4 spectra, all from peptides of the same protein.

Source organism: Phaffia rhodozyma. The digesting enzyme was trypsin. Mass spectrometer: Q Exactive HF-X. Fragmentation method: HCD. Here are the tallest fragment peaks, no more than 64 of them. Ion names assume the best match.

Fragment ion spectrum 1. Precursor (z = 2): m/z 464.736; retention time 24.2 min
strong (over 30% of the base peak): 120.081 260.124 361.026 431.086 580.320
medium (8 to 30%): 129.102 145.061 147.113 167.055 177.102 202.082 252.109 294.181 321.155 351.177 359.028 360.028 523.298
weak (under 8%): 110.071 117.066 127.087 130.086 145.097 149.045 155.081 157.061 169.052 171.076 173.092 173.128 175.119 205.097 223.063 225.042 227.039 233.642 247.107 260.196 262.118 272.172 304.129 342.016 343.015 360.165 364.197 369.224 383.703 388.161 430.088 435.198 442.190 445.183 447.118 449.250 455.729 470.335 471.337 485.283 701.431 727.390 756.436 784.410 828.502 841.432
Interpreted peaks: y1 (175.119), y2 (272.172), y3 (369.224), y5 (523.298), y6 (580.320), y7 (727.390), y7(2+) (364.197), y8 (784.410), y9 (841.432), b2 (145.061), b3 (202.082), y4-NH3 (449.250), b5-H2O (388.161), b6-H2O (445.183), a2 (117.066), prec-H2O(2+) (455.729), internal GGF (262.118), immonium F (120.081)
Sequence: SGGFGGPPPR
Confidence: confident
Alternative assignments: none in contention

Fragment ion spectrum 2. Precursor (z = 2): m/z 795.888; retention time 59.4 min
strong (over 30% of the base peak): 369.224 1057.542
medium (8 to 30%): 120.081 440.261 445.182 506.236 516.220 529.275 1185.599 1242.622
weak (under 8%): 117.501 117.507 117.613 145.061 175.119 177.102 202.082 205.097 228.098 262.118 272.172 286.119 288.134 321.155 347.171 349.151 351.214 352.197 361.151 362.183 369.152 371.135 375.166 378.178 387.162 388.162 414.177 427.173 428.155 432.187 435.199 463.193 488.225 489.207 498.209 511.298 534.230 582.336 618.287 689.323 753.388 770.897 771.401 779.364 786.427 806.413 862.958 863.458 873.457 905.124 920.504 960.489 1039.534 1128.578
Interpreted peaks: y1 (175.119), y2 (272.172), y3 (369.224), y4 (440.261), y5 (511.298), y6 (582.336), y8 (786.427), y9 (873.457), y10 (960.489), y11 (1057.542), y11(2+) (529.275), y12 (1128.578), y13 (1185.599), y14 (1242.622), b2 (145.061), b3 (202.082), b4 (349.151), b6 (463.193), b7 (534.230), y3-H2O (351.214), y3-NH3 (352.197), y11-H2O (1039.534), b5-H2O (388.162), b6-H2O (445.182), b7-H2O (516.220), a4 (321.155), a6 (435.199), a7 (506.236), internal GF-CO (177.102), internal GF (205.097), internal GGF (262.118), internal GFAA (347.171), immonium F (120.081)
Sequence: SGGFGGAPSSGFAAAPPR
Confidence: confident
Alternative assignments: none in contention

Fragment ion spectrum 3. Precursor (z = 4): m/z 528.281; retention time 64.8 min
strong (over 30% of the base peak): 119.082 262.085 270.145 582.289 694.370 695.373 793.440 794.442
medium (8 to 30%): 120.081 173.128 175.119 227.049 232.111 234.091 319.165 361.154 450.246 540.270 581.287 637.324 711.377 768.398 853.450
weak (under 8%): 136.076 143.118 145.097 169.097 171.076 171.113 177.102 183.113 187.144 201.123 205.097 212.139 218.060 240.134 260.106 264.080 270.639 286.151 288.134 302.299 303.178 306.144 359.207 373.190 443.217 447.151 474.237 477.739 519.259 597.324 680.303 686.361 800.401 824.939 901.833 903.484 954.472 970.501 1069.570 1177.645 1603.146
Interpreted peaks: y1 (175.119), y3 (443.217), y4 (540.270), y4(2+) (270.639), y5 (637.324), y5(2+) (319.165), y12(2+) (711.377), y13(2+) (768.398), y14(2+) (824.939), y15(2+) (853.450), b2 (205.097), b3 (306.144), b3-H2O (288.134), b12-H2O(2+) (597.324), a2 (177.102), internal PTRPAY (686.361), immonium F (120.081), immonium Y (136.076)
Sequence: FGTVGLNPTRPAYVPPHMR
Confidence: confident
Alternative assignments: none in contention
Likely interfering peptide: TC[Carbamidomethyl]VLMFQR [z=2] - b2 (262.085), y2 (303.178), b3 (361.154), y3 (450.246), b4 (474.237), y4 (581.287), y5 (694.370), y6 (793.440)

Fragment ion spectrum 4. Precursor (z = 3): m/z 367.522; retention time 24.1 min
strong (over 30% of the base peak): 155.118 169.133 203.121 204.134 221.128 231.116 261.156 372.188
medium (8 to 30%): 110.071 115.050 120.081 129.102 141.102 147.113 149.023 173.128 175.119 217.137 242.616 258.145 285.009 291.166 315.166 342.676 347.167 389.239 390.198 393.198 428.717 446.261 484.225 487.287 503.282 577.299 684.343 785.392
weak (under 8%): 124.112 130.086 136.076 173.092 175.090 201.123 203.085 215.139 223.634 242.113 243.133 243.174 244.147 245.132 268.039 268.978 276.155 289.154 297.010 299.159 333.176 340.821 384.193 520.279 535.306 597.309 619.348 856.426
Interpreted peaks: y1 (175.119), y3 (347.167), y4 (484.225), y4(2+) (242.616), y5 (597.309), y5(2+) (299.159), y6 (684.343), y6(2+) (342.676), y7 (785.392), y7(2+) (393.198), y8 (856.426), y8(2+) (428.717), b2 (245.132), y7-H2O(2+) (384.193), a2 (217.137), immonium H (110.071)
Sequence: LMATSIHGDR
Confidence: confident
Alternative assignments: none in contention

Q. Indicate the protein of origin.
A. RNA helicase (A0A0F7SFG0).

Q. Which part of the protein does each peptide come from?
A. FGTVGLNPTRPAYVPPHMR (25-43), LMATSIHGDR (451-460), SGGFGGPPPR (597-606), SGGFGGAPSSGFAAAPPR (607-624).

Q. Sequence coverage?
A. 57 of 644 residues; coverage 9%.